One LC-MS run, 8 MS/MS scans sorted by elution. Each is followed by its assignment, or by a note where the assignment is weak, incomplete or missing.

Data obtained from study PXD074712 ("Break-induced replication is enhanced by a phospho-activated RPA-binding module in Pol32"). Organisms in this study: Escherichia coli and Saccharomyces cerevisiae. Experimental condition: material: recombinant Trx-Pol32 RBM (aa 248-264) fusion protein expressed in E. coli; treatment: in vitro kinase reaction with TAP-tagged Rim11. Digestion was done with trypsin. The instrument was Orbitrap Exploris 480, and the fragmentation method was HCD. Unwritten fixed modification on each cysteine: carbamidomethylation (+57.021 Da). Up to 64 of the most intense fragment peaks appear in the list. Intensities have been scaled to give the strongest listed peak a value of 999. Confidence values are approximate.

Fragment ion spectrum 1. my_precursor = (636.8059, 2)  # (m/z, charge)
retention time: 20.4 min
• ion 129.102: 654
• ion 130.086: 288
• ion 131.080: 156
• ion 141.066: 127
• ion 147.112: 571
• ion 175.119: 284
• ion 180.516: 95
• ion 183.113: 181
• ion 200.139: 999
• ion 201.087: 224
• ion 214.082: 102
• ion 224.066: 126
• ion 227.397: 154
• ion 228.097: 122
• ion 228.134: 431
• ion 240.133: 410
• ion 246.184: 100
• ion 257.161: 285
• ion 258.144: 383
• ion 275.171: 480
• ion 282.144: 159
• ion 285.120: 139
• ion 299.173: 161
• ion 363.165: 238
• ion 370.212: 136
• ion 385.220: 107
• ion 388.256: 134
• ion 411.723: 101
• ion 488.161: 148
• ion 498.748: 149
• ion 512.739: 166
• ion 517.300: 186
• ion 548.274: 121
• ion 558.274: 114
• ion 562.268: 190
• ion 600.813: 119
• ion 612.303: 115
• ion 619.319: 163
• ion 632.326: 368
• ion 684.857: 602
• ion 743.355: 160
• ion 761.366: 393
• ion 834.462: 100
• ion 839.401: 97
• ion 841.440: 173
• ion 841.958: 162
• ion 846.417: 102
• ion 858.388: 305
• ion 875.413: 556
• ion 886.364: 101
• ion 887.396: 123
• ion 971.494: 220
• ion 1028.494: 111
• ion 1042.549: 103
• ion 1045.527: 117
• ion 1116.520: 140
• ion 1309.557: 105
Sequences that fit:
- AS[Dehydrated]SGLNEDEIQK (prob. 70%)
- ASS[Dehydrated]GLNEDEIQK (prob. 15%)
Measured neutral mass: 1271.597 Da
Peaks accounted for (top candidate): 129.102 = y1-H2O+, 130.086 = y1-NH3+, 141.066 = b2+, 147.112 = y1+, 214.082 = int(S[Dehydrated]SG), 228.097 = b3+, 257.161 = y2-H2O+, 258.144 = y2-NH3+, 275.171 = y2+, 285.120 = b4+, 388.256 = y3+, 488.161 = int(NEDE), 517.300 = y4+, 558.274 = y10-NH3++, 632.326 = y5+, 743.355 = y6-H2O+, 761.366 = y6+, 858.388 = y7-NH3+, 875.413 = y7+, 1028.494 = y9-NH3+, 1045.527 = y9+

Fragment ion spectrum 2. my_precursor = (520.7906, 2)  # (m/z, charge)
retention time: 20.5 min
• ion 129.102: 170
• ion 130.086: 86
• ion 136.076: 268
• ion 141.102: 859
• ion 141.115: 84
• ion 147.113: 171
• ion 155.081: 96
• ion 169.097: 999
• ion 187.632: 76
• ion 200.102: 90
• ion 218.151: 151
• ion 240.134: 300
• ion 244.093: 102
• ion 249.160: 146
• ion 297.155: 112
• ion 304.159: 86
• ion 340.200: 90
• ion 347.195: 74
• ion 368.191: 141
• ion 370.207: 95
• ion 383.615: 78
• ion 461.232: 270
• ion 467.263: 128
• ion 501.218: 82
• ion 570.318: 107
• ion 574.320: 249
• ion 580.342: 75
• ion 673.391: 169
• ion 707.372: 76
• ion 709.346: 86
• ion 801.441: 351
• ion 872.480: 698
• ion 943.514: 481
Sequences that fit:
- PAAGAVINEAK (prob. 99%)
Mods: none; Precursor mass error: +0.4 ppm; Measured neutral mass: 1039.567 Da
Peaks accounted for: 129.102 = y1-H2O+, 130.086 = y1-NH3+, 141.102 = a2+, 147.113 = y1+, 169.097 = b2+, 200.102 = int(AAG), 218.151 = y2+, 240.134 = b3+, 244.093 = int(NE), 297.155 = b4+, 340.200 = a5+, 347.195 = y3+, 368.191 = b5+, 461.232 = y4+, 467.263 = b6+, 574.320 = y5+, 580.342 = b7+, 673.391 = y6+, 801.441 = y8+, 872.480 = y9+, 943.514 = y10+

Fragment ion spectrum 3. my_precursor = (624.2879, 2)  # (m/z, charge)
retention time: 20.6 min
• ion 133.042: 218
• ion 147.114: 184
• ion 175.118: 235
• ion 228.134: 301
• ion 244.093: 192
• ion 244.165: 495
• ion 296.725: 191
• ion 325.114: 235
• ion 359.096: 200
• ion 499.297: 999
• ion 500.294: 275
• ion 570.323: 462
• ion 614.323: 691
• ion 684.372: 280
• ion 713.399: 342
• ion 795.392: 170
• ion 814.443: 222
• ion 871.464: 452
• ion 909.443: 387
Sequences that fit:
- ESCGTVDGPGIR (prob. 99%)
Mods: only the fixed ones; Precursor mass error: +0.0 ppm; Measured neutral mass: 1246.561 Da; Termini: one end was not made by the enzyme
Peaks accounted for: 133.042 = immonium C(cam), 175.118 = y1+, 359.096 = b3-H2O+, 499.297 = y5+, 614.323 = y6+, 713.399 = y7+, 814.443 = y8+, 871.464 = y9+

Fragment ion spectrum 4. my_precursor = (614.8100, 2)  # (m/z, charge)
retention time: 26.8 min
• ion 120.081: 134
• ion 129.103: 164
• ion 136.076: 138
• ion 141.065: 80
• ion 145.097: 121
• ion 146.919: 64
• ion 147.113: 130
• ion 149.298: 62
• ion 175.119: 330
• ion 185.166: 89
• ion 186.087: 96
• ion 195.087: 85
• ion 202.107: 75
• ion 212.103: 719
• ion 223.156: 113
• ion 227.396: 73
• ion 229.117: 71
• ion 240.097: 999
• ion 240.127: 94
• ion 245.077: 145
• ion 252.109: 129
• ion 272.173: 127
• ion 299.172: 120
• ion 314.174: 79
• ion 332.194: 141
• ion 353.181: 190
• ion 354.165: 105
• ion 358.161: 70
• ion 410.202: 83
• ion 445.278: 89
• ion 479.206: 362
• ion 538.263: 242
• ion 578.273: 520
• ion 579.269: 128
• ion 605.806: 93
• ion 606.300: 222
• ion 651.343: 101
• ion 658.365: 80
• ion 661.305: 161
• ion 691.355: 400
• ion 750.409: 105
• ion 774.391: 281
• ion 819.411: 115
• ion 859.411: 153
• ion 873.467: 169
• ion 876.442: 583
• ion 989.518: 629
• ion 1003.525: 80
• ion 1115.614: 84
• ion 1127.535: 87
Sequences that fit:
- QE[Dehydrated]IGQIVGCSR (prob. 90%)
Mods: dehydration on E2; Precursor mass error: +2.0 ppm; Measured neutral mass: 1227.605 Da
Peaks accounted for: 175.119 = y1+, 186.087 = int(GQ), 212.103 = a2+, 240.097 = b2+, 299.172 = int(IGQ), 353.181 = b3+, 410.202 = b4+, 479.206 = y4+, 538.263 = b5+, 578.273 = y5+, 605.806 = parent-H2O++, 606.300 = parent-NH3++, 651.343 = b6+, 691.355 = y6+, 750.409 = b7+, 819.411 = y7+, 859.411 = y8-NH3+, 876.442 = y8+, 989.518 = y9+

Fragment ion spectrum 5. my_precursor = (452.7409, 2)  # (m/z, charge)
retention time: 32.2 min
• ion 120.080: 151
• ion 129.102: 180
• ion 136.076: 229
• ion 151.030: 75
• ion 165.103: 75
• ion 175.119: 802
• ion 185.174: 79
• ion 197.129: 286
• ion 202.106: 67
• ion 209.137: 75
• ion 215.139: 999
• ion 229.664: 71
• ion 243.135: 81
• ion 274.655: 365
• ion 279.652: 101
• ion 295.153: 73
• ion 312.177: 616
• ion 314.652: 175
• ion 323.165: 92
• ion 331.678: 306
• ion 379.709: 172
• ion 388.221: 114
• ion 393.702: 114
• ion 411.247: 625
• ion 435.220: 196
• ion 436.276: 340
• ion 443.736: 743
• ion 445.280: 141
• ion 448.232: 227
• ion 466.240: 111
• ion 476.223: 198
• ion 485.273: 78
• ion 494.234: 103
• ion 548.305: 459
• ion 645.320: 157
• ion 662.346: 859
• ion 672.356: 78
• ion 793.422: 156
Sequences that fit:
- EINHVHR (prob. 99%)
Mods: none; Precursor mass error: -0.3 ppm; Measured neutral mass: 903.467 Da; Termini: one end was not made by the enzyme
Peaks accounted for: 175.119 = y1+, 215.139 = a2+, 243.135 = b2+, 274.655 = y4++, 295.153 = y2-NH3+, 312.177 = y2+, 323.165 = y5-NH3++, 331.678 = y5++, 379.709 = y6-NH3++, 388.221 = y6++, 411.247 = y3+, 443.736 = parent-H2O++, 466.240 = a4+, 476.223 = b4-H2O+, 494.234 = b4+, 548.305 = y4+, 645.320 = y5-NH3+, 662.346 = y5+

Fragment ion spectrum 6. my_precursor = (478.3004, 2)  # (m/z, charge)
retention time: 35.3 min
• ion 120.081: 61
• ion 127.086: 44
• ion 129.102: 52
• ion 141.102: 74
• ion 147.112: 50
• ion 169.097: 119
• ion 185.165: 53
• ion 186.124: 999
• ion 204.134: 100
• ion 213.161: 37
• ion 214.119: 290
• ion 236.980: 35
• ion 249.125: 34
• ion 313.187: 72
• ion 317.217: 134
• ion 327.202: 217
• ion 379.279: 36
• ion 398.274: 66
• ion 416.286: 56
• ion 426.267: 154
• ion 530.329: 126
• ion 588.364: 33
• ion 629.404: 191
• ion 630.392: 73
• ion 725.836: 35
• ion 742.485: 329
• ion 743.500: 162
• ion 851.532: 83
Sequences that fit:
- NVLVNVLGK (prob. 99%)
Mods: none; Precursor mass error: +0.0 ppm; Measured neutral mass: 954.586 Da; Termini: one end was not made by the enzyme
Peaks accounted for: 129.102 = y1-H2O+, 147.112 = y1+, 185.165 = int(VL-CO), 186.124 = a2+, 204.134 = y2+, 213.161 = int(VL), 214.119 = b2+, 313.187 = int(VNV), 317.217 = y3+, 327.202 = b3+, 398.274 = y4-H2O+, 416.286 = y4+, 426.267 = b4+, 530.329 = y5+, 742.485 = y7+

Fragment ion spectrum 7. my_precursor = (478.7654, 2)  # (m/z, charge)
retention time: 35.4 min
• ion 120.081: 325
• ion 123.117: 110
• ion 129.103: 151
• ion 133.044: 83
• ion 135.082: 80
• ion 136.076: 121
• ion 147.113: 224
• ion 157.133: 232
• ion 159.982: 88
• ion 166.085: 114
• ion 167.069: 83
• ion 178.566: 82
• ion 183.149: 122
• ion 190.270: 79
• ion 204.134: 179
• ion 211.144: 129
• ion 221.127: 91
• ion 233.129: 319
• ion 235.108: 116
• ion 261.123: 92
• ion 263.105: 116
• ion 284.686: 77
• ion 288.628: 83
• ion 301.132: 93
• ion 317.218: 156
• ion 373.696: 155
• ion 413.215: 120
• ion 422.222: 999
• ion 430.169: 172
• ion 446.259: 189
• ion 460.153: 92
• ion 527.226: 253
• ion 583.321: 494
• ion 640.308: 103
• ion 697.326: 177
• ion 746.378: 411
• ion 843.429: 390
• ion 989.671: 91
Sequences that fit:
- LPYHELGK (prob. 99%)
Mods: none; Precursor mass error: +3.7 ppm; Measured neutral mass: 955.516 Da; Termini: one end was not made by the enzyme
Peaks accounted for: 129.103 = y1-H2O+, 136.076 = immonium Y, 147.113 = y1+, 183.149 = a2+, 204.134 = y2+, 211.144 = b2+, 233.129 = int(PY-CO), 261.123 = int(PY), 301.132 = int(YH), 317.218 = y3+, 373.696 = y6++, 413.215 = y7-H2O++, 422.222 = y7++, 430.169 = int(YHE), 446.259 = y4+, 527.226 = int(PYHE), 583.321 = y5+, 640.308 = b5+, 697.326 = int(PYHELG), 746.378 = y6+, 843.429 = y7+

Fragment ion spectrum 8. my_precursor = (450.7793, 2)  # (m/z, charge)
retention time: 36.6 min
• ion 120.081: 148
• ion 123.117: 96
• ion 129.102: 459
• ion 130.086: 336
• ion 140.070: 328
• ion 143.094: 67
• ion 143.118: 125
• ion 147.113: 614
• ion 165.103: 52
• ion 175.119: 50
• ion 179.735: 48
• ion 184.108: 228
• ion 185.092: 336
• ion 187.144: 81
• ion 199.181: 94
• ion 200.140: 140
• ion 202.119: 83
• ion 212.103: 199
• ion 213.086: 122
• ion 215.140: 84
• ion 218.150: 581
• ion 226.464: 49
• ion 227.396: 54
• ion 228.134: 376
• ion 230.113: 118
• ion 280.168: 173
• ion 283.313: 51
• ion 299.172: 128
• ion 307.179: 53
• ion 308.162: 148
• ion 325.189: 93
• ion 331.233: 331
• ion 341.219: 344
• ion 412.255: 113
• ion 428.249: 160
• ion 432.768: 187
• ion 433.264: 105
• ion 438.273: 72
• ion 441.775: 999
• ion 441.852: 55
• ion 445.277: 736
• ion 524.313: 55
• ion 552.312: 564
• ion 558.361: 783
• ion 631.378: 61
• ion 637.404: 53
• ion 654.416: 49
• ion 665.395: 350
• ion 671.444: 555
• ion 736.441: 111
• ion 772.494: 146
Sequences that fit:
- QTLLNLAK (prob. 99%)
Mods: none; Precursor mass error: +0.0 ppm; Measured neutral mass: 899.544 Da; Termini: one end was not made by the enzyme
Peaks accounted for: 129.102 = y1-H2O+, 130.086 = y1-NH3+, 147.113 = y1+, 187.144 = int(TL-CO), 200.140 = y2-H2O+, 202.119 = a2+, 212.103 = b2-H2O+, 213.086 = b2-NH3+, 215.140 = int(TL), 218.150 = y2+, 228.134 = int(LN), 230.113 = b2+, 299.172 = int(NLA), 325.189 = b3-H2O+, 331.233 = y3+, 341.219 = int(LLN), 412.255 = int(LNLA), 428.249 = y4-NH3+, 438.273 = b4-H2O+, 441.775 = parent-H2O++, 445.277 = y4+, 552.312 = b5-H2O+, 558.361 = y5+, 654.416 = y6-NH3+, 665.395 = b6-H2O+, 671.444 = y6+, 736.441 = b7-H2O+, 772.494 = y7+